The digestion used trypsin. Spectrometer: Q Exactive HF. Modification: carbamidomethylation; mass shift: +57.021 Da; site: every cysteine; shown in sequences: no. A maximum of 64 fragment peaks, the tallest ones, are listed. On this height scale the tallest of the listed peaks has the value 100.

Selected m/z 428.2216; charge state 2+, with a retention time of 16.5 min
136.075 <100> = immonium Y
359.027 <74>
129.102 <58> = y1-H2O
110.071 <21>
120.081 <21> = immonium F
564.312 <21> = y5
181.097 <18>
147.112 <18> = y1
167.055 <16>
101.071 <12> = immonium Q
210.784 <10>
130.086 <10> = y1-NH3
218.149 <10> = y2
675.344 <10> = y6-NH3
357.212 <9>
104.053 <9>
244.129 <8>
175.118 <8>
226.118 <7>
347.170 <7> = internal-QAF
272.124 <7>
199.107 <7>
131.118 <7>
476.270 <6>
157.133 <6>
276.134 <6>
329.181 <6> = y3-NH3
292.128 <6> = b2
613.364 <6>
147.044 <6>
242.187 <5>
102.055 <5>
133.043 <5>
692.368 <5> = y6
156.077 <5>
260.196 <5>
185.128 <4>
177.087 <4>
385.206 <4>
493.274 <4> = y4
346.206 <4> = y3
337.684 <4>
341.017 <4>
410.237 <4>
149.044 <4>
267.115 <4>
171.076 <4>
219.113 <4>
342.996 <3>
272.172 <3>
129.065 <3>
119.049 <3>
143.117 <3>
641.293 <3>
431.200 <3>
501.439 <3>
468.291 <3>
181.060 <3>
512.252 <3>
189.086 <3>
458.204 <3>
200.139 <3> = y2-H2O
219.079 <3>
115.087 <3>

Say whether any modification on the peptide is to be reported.
No, none to report.

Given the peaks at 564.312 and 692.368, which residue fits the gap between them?
Observed 128.056, residue mass 128.059, matched to glutamine (Q).

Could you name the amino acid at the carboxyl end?
That is lysine (K).

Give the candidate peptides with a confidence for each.
YQAFQAK (0.99)

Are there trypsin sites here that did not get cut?
No site was missed.